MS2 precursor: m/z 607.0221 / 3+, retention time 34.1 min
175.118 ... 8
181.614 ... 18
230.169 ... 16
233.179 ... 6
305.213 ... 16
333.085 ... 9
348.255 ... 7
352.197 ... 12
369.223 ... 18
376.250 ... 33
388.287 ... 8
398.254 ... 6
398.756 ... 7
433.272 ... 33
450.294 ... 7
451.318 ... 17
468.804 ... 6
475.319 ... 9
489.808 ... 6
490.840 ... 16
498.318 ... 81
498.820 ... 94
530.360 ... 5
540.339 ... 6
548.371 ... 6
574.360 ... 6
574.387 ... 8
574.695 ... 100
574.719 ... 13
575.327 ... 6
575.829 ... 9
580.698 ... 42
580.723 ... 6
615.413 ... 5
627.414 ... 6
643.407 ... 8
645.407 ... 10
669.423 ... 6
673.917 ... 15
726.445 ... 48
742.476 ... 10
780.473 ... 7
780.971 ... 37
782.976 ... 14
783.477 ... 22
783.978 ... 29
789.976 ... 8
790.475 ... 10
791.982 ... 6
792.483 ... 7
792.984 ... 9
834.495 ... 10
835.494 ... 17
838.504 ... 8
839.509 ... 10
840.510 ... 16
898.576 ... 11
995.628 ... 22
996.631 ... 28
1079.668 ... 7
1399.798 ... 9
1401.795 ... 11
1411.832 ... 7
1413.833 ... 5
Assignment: (tmtpro)-AGPLT(ph)PPK(tmtpro)PPR 99%
PTMs: a TMTpro tag on the N-terminus, phosphorylation on T5 and a TMTpro tag on K8
Molecular formula: C68[13C]14H138N17[15N]4O22P
Precursor mass error: +1.7 ppm
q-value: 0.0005
Source protein: Disks large homolog 5 (DLG5, Q8TDM6)
Taxon: Homo sapiens
Precursor neutral mass: 1818.044 Da
Stretches of unproven order: P3-L4, P7-K8
Peaks accounted for: 175.118 is y1, 369.223 is y3, 898.576 is y5, 995.628 is y6, 498.318 is y6(2+), 376.250 is b1, 433.272 is b2, 643.407 is b4, 352.197 is y3-NH3, 489.808 is y6-NH3(2+), 726.445 is b5-H3PO4, 348.255 is a1, 615.413 is a4, 574.360 is precursor-H3PO4(3+), 627.414 is internal PPK(tmtpro), 305.213 is intact tag, 498.820 is y6(2+) isotope

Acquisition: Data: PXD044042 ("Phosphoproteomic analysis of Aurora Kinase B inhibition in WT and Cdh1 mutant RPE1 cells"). The sample was sourced from Homo sapiens. Sample conditions: strain: RPE1; material: cells; tmt mix: wild type and Cdh1 mutant, barasertib and untreated. The digest was prepared with trypsin. Instrument and fragmentation method: Orbitrap Eclipse, HCD.